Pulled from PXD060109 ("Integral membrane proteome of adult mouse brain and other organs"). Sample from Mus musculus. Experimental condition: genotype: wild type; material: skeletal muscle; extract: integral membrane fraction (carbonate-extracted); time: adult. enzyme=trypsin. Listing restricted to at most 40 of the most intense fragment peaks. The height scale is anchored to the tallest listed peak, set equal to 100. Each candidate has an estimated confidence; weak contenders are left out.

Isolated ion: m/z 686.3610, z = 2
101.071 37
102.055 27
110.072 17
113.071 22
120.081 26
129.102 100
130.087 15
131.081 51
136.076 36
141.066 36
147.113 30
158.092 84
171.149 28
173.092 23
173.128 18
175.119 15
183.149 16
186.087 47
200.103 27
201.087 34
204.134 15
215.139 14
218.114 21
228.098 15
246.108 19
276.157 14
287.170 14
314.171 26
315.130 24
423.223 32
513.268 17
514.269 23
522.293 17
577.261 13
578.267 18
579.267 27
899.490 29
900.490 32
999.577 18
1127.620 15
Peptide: (+57.02)-TSQVTLYVFEK (70%); other (30%)
Observed mass: 1370.707 Da
Annotated peaks: y_1-H2O+ = 129.102, a_1+ = 131.081, immonium Q = 101.071, immonium Y = 136.076, y_7+ isotope = 900.490, y_3+ = 423.223, y_1+ = 147.113, y_7+ = 899.490, immonium E = 102.055, immonium F = 120.081, a_2+ = 218.114, b_2+ = 246.108, y_4+ = 522.293, y_1-NH3+ = 130.087, b_2-H2O+ = 228.098, y_2+ = 276.157